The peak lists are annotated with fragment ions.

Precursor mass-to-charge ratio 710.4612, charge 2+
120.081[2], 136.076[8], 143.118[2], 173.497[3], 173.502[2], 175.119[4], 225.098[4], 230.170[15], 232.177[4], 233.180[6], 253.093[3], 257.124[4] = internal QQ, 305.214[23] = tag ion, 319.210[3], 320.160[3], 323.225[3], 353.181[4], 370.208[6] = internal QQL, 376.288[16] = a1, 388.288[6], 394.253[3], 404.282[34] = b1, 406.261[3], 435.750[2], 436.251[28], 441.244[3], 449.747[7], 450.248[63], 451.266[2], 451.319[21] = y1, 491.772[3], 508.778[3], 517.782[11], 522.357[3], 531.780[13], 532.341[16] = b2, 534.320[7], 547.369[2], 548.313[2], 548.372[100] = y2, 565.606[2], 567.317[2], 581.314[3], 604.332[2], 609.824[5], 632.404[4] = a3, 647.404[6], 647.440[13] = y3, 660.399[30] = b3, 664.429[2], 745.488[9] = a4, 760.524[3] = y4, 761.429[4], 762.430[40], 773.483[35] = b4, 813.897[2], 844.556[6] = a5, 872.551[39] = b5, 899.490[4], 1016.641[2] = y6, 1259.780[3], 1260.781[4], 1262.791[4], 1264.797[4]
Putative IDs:
1. (tmtpro)-VQQLVPK(tmtpro) | 0.99
Formula: C53[13C]14H116N12[15N]4O16
Precursor error: -2.0 ppm
Bond coverage: 6 of 6
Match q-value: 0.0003
Precursor neutral mass: 1418.908 Da
Order not shown by the fragments: none

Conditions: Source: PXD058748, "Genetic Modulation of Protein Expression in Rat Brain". The sample is from Rattus norvegicus. Sample details: material: whole brain. The sample was digested using trypsin. Fragmentation: HCD; instrument: Orbitrap Fusion.